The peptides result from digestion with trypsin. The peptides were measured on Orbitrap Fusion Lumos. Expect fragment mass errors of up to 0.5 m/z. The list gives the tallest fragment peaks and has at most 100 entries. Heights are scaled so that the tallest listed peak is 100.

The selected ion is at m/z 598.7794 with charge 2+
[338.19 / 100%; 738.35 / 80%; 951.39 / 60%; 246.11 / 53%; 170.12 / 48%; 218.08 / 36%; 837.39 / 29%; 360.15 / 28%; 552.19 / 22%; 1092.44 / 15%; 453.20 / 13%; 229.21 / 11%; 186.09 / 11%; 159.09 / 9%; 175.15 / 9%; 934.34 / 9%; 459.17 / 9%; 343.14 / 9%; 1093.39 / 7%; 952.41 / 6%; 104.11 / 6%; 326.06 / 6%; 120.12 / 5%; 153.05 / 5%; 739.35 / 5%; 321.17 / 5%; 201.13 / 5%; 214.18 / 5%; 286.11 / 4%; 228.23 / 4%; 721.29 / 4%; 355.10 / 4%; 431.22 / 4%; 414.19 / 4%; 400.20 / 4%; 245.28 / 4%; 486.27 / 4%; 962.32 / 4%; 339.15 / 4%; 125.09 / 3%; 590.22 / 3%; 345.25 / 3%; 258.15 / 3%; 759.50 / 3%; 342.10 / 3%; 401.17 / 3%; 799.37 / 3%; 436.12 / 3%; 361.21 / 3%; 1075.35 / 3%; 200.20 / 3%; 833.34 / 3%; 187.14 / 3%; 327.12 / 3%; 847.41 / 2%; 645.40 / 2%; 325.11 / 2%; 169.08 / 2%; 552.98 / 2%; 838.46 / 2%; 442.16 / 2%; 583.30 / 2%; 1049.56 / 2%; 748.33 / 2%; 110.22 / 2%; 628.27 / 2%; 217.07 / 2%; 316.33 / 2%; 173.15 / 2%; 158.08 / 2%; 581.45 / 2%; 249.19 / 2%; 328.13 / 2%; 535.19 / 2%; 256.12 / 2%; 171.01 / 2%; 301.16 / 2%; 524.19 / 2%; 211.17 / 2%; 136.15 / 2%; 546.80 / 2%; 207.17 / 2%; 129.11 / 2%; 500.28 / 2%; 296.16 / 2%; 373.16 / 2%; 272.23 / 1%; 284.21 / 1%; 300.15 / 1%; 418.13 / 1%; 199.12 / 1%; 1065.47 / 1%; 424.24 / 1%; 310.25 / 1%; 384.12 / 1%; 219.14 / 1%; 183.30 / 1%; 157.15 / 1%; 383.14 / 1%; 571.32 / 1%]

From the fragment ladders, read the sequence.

The 2+ precursor at m/z 598.7794 corresponds to a neutral mass of 1195.544 Da.

From a start of water plus a proton (19.018), the y ions read from the C-terminal end:
y1 175.15: +156.13 = R
y2 338.19: +163.04 = Y
y3 453.20: +115.01 = D
y4 552.19: +98.99 = V
y5 738.35: +186.16 = W
y6 837.39: +99.04 = V
y7 951.39: +114.00 = N
Step from the last y ion to MH+: 245.16 = a gap, perhaps M + N

b series, read from the N-terminus, beginning at a proton (1.007):
b2 246.11: +245.10 = a gap, perhaps M + N
b3 360.15: +114.04 = N
b4 459.17: +99.02 = V
b5 645.40: +186.23 = W

Result: <245.10>NVWVDYR, incomplete where a mass is shown.

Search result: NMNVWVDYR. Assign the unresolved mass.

245.10 = NM (calculated 245.083)
Its calculated mass is 1195.544 Da, and the precursor gives 1195.544.

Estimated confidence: very high
Fragment ions:
175.15 y(1) +R
338.19 y(2) +Y
453.20 y(3) +D
552.19 y(4) +V
738.35 y(5) +W
837.39 y(6) +V
951.39 y(7) +N
246.11 b(2) +NM
360.15 b(3) +N
459.17 b(4) +V
645.40 b(5) +W
321.17 y(2)-NH3
436.12 y(3)-NH3
721.29 y(5)-NH3
934.34 y(7)-NH3
342.10 b(3)-H2O
343.14 b(3)-NH3
442.16 b(4)-NH3
218.08 a(2)
431.22 a(4)
104.11 imm M
159.09 imm W
361.21 b(3) M+1
739.35 y(5) M+1
838.46 y(6) M+1
952.41 y(7) M+1